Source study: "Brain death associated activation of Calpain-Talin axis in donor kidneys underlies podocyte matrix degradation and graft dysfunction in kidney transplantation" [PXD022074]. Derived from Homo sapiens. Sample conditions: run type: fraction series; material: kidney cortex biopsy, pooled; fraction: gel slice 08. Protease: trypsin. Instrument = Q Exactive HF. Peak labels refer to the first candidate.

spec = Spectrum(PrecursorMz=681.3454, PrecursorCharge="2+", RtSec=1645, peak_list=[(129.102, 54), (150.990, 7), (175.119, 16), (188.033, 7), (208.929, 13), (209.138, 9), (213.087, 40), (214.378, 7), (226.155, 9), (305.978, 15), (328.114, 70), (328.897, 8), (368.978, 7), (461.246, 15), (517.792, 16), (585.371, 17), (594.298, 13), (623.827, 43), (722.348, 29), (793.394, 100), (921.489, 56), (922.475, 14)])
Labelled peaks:
| m/z | ion |
|---|---|
| 175.12 | y1 |
| 213.09 | b2 |
| 328.11 | b3 |
| 461.25 | y7++ |
| 517.79 | y8++ |
| 594.30 | y4 |
| 623.83 | y10++ |
| 722.35 | y5 |
| 793.39 | y6 |
| 921.49 | y7 |
Likeliest peptide: DPDIKAQYQQR
Match confidence: confident
Mods: none
Formula: C58H92N18O20
Precursor mass error: +2.0 ppm
Share of listed intensity explained: 70%
Cleavages seen: 8 of 10
Species: Homo sapiens
Residues whose order the peaks leave open: Y8-Q10